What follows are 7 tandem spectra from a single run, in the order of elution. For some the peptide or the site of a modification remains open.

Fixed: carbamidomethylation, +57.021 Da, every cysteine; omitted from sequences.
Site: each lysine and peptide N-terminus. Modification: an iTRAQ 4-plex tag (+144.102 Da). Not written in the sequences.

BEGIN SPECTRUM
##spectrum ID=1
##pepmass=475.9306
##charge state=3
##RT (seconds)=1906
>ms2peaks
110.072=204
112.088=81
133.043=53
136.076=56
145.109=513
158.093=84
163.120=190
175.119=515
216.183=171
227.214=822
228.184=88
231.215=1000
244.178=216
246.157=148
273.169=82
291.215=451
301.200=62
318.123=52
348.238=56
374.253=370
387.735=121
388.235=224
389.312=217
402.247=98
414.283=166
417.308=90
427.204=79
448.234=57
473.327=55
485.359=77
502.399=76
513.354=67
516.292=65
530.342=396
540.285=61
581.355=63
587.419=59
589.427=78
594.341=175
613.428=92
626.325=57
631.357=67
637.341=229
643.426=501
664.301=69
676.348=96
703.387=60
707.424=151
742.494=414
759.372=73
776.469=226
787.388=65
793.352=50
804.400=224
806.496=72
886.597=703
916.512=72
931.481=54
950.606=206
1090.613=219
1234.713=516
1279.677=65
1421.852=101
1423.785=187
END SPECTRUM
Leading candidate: KLTESELCR picked at isotope +2 [medium, 75%]
Annotated peaks:
imm. R-17	112.088
imm. C(cam)	133.043
intact tag	145.109
y1-17	158.093
y1	175.119
y2-17	318.123
a1	389.312
b1	417.308
y3	448.234
a2	502.399
b3-18	613.428
y6	793.352
precursor	1423.785

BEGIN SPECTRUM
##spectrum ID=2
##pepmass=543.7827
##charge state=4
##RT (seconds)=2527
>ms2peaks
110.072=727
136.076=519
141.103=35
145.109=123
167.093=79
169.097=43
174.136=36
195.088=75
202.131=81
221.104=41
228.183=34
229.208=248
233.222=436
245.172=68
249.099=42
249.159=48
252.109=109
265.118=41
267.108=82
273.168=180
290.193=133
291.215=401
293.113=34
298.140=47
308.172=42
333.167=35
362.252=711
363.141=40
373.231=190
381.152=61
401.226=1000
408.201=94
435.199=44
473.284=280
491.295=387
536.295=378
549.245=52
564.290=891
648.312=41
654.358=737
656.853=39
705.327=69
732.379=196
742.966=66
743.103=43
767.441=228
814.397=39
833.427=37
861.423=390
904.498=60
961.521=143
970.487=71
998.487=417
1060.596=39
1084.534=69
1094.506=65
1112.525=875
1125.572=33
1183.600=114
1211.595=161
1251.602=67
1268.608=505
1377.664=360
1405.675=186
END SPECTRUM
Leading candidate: GAQYPAEHNVGHLYEAK [high, 99%]
Annotated peaks:
imm. H	110.072
imm. Y	136.076
int. PA-28	141.103
intact tag	145.109
int. GH-28	167.093
int. PA	169.097
a1	174.136
int. GH	195.088
b1	202.131
a2	245.172
int. EH-18	249.099
int. HN	252.109
int. YE-28	265.118
int. EH	267.108
b2	273.168
y1	291.215
int. YE	293.113
int. PAE	298.140
int. GHL	308.172
y2	362.252
int. EHN-18	363.141
a3	373.231
int. EHN	381.152
b3	401.226
int. HNVG	408.201
int. PAEH	435.199
y3-18	473.284
y3	491.295
a4	536.295
int. PAEHN	549.245
b4	564.290
int. PAEHNV	648.312
y4	654.358
b6	732.379
y5	767.441
a7	833.427
b7	861.423
y6	904.498
y7	961.521
a8	970.487
b8	998.487
y8	1060.596
a9	1084.534
b9-18	1094.506
b9	1112.525
a10	1183.600
b10	1211.595
b11	1268.608
b12	1405.675

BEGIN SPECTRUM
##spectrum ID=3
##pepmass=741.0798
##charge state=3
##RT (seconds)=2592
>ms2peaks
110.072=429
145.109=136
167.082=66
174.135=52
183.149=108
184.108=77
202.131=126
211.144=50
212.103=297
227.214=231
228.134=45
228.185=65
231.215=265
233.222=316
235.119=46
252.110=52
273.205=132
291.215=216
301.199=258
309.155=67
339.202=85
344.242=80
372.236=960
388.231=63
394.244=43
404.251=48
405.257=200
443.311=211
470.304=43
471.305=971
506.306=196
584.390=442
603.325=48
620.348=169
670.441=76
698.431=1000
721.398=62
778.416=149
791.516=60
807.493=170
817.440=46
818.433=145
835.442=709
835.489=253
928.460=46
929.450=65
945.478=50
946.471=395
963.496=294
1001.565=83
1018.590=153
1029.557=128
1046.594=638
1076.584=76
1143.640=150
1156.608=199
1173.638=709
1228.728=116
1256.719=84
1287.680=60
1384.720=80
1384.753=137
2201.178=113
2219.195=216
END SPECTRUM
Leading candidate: GVAVINHPNPLQGGTNTNK picked at isotope +2 [high, 99%]
Annotated peaks:
imm. H	110.072
intact tag	145.109
a1	174.135
int. PL-28	183.149
int. PN-28	184.108
b1	202.131
int. PL	211.144
int. PN	212.103
int. IN	228.134
int. HP	235.119
int. NH	252.110
a2	273.205
y1	291.215
b2	301.199
int. PNP	309.155
int. PLQ	339.202
a3	344.242
b3	372.236
y2-17	388.231
y2	405.257
a4	443.311
b4	471.305
y3	506.306
b5	584.390
y4-17	603.325
y4	620.348
a6	670.441
b6	698.431
y5	721.398
y6	778.416
a7	807.493
y7	835.442
b7	835.489
y8-18	945.478
y8-17	946.471
y8	963.496
a9	1018.590
b9-17	1029.557
b9	1046.594
y9	1076.584
b10	1143.640
y10-17	1156.608
y10	1173.638
a11	1228.728
b11	1256.719
y11	1287.680
y12	1384.720

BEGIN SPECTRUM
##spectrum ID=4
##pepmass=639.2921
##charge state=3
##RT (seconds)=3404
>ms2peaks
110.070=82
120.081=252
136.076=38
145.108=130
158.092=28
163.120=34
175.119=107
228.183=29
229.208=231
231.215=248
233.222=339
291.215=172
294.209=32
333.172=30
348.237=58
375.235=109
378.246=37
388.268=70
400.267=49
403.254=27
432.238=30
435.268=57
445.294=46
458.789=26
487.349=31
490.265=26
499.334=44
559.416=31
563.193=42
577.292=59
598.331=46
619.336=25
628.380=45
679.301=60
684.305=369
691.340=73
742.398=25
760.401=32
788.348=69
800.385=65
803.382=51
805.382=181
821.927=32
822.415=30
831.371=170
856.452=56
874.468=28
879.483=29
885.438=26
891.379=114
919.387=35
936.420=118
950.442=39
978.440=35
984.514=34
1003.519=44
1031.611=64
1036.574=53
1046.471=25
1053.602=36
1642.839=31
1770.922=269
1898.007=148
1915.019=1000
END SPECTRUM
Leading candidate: HGTEDFFMNNSDSIR picked at isotope +2 [high, 99%]
Annotated peaks:
imm. H	110.070
imm. F	120.081
intact tag	145.108
y1-17	158.092
y1	175.119
y3	375.235
y4	490.265
y5	577.292
b5	684.305
y6	691.340
y13^2	788.348
a6	803.382
y7	805.382
b6	831.371
y8-17	919.387
y8	936.420
b7	978.440

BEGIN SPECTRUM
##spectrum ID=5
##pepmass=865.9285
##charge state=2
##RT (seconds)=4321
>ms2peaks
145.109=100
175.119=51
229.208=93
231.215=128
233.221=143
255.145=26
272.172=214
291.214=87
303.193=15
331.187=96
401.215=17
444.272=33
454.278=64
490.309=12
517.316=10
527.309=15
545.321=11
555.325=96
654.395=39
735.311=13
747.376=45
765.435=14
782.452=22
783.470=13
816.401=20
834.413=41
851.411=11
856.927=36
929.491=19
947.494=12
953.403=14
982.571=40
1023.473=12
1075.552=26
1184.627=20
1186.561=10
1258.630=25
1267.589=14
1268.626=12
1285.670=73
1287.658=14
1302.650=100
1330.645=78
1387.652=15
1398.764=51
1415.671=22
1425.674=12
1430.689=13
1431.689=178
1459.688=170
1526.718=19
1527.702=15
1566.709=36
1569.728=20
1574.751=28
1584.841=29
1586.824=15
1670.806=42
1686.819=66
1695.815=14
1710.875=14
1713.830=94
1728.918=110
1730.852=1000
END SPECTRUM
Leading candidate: TGTLMLFSSPEEPR plus a sodium ion in place of a proton (+21.982 Da), site not determined [low, 40%]
Annotated peaks:
intact tag	145.109
y1	175.119
y2-17	255.145
y2	272.172
y3	401.215
b4	517.316
precursor-18^2	856.927
y8-17	953.403
a11	1302.650
b11	1330.645
a12	1431.689
b12	1459.688
precursor	1730.852

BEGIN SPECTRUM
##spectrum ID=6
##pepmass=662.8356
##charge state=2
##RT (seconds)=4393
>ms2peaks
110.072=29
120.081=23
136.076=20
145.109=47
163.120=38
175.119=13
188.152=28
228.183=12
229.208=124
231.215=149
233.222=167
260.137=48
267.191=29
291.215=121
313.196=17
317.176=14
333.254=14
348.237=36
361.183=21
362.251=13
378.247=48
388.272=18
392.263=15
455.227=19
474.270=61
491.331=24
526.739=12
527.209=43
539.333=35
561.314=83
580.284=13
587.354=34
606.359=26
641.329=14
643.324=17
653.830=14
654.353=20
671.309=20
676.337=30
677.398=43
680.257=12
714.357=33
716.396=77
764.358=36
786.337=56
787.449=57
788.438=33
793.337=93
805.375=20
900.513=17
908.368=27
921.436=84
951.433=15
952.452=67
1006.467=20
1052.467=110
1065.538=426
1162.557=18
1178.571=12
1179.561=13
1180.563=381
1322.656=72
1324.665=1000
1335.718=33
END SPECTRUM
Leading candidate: DLFEDFTK + a sodium ion in place of a proton (+21.982 Da) (site open) [fairly high, 90%]
Annotated peaks:
imm. F	120.081
intact tag	145.109
b1	260.137
y1	291.215
y2	392.263
int. LFE[Cation:Na]D	527.209
y3	539.333
a4	643.324
precursor-18^2	653.830
y4	654.353
b4	671.309
b5	786.337
y5	805.375
y6	952.452
y7	1065.538
precursor	1324.665

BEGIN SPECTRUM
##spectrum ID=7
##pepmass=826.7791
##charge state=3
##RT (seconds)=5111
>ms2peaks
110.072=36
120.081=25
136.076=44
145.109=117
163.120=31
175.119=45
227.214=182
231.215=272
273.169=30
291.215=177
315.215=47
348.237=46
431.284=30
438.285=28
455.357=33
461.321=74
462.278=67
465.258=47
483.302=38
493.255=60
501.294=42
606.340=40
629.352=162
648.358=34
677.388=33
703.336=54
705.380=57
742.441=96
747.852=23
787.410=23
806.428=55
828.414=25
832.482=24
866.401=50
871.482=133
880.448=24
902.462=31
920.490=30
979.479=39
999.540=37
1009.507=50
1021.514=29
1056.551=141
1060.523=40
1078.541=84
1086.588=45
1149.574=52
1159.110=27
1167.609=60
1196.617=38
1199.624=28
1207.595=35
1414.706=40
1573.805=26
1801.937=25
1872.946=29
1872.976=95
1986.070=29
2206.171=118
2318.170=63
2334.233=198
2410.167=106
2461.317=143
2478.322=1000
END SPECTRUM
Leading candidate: QGYILSVAGLMDKDTDIGK, carrying a sodium ion in place of a proton (+21.982 Da) at an undetermined site [fairly high, 90%]
Annotated peaks:
imm. Y	136.076
intact tag	145.109
b1	273.169
y1	291.215
y2	348.237
y3	461.321
a3	465.258
b3	493.255
b4	606.340
y5	677.388
y12^2	787.410
y13-17^2	828.414
y14^2	880.448
b16^2	1009.507
b12	1414.706
y12	1573.805
b14	1801.937
y15	1872.976
y16	1986.070
y18	2206.171
precursor	2478.322

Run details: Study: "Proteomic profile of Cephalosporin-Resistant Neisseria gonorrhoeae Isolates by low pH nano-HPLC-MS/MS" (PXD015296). Source species: Neisseria gonorrhoeae. Recorded for this sample: material: cells; medium: GC agar; time: 20 h growth; extract: whole-cell lysate, tryptic peptides; itraq channels: reference strain ATCC 49226 (114) and three cephalosporin-resistant clinical isolates (115, 116, 117). Proteolysis: trypsin. Tandem mass spectra were obtained on Q Exactive.